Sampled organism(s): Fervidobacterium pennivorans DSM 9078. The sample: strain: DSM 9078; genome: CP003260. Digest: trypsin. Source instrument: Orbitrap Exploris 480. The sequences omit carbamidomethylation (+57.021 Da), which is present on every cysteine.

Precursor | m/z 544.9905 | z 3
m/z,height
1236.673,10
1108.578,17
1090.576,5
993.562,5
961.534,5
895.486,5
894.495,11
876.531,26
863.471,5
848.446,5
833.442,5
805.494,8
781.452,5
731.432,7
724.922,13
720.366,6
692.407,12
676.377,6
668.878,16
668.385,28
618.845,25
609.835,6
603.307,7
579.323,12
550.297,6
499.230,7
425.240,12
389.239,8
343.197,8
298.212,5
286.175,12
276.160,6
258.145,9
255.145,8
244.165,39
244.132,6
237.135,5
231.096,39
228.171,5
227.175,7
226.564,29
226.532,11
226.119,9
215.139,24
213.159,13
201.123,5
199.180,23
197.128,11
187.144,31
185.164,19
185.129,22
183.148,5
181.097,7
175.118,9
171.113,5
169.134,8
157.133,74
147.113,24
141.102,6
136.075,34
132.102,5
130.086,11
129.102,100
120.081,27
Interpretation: AIIVKDVYDKVIEK, 99%
Calculated mass: 1631.9498 Da | Cleavages seen: 11 of 13 | From protein: L-glutamate gamma-semialdehyde dehydrogenase (Ferpe_1995, H9UEV0) | Location: 334-347 | Protein's organism: Fervidobacterium pennivorans
Matched peaks: y1-H2O = 129.102 | a2 = 157.133 | Y immonium = 136.075 | y11^2 = 668.385 | y10^2 = 618.845 | y1 = 147.113 | b2 = 185.129 | y9 = 1108.578 | y12^2 = 724.922 | y7 = 894.495 | y1-NH3 = 130.086 | y10 = 1236.673 | y2-H2O = 258.145 | internal VKD = 343.197 | y3 = 389.239 | y6 = 731.432 | y10-H2O^2 = 609.835 | y2 = 276.160 | b3 = 298.212 | y9-H2O = 1090.576 | y8 = 993.562 | y13^2 = 781.452